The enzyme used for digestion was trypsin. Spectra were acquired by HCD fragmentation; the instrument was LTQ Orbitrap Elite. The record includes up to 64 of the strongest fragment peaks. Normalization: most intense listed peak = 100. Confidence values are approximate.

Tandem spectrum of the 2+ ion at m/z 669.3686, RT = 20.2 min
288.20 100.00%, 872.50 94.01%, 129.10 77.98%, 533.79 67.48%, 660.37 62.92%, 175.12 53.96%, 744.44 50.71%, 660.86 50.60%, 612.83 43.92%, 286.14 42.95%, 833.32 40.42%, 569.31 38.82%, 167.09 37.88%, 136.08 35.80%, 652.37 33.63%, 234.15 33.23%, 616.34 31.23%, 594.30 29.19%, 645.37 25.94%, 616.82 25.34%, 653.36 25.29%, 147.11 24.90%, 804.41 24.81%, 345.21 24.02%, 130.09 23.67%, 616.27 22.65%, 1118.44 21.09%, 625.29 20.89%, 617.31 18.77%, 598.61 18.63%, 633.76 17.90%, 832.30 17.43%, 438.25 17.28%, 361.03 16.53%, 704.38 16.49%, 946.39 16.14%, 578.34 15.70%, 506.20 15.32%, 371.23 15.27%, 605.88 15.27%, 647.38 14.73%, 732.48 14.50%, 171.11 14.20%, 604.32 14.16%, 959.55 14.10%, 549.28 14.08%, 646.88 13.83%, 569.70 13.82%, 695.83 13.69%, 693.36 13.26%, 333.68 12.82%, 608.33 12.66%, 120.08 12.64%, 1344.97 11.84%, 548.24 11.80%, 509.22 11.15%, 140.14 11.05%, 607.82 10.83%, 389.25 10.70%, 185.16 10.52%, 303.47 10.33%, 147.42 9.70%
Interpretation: not identified